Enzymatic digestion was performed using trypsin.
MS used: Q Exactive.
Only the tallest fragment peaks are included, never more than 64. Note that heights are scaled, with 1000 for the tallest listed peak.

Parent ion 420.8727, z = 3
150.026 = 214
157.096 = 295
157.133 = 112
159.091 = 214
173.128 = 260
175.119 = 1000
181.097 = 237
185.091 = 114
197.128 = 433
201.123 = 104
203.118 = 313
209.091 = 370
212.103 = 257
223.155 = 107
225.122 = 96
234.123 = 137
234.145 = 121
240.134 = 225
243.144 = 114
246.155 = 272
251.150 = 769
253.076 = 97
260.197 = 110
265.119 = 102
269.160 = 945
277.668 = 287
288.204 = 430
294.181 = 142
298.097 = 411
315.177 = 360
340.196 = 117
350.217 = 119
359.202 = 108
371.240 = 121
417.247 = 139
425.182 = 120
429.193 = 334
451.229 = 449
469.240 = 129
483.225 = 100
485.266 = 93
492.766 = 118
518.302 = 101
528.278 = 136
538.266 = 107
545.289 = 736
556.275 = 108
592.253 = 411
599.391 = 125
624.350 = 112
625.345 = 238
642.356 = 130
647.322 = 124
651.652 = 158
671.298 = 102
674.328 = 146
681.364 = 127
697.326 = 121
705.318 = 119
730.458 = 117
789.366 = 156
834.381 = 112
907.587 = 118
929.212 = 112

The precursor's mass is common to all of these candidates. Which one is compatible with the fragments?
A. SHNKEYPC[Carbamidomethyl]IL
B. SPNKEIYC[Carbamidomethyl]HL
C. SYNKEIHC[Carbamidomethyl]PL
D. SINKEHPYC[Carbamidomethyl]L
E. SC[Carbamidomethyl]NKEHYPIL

Answer: B
Matched b and y fragment ions: 1 for A, 6 for B, 0 for C, 1 for D and 1 for E.

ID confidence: 0.99
Assigned peaks: 157.10 [a2], 185.09 [b2], 251.15 [y2-H2O], 269.16 [y2], 429.19 [y3], 528.28 [a5], 538.27 [b5-H2O], 556.28 [b5], 592.25 [y4], 834.38 [y6]